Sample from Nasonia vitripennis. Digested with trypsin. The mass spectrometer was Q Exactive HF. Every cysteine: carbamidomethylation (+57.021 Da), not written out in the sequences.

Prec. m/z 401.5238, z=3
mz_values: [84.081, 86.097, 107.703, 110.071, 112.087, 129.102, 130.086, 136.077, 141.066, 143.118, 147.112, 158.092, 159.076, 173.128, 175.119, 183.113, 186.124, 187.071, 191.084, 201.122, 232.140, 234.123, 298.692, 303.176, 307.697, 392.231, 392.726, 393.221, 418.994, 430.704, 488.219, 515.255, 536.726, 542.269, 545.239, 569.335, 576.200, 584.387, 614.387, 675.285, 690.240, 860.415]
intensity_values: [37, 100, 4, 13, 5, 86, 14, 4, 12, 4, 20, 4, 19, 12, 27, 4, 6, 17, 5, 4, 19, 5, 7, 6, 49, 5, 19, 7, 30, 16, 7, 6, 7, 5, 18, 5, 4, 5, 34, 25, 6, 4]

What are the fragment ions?
y1 = 175.119 | y2 = 232.140 | y3 = 303.176 | y5 = 515.255 | y6 = 675.285 | y8 = 860.415 | y8^2+ = 430.704 | y9^2+ = 488.219 | y10^2+ = 545.239 | y1-17 = 158.092 | y10-17^2+ = 536.726 | imm. K-17 = 84.081 | imm. L/I = 86.097 | imm. R-17 = 112.087

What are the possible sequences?
INDGKCDPAGR
Estimated probability: 99%

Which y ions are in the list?
y1, y2, y3, y5, y6, y8, y9 and y10.

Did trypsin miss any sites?
After K5; 1 in total.

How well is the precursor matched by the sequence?
Referenced to the computed m/z of 401.5243, the error is -1.2 ppm.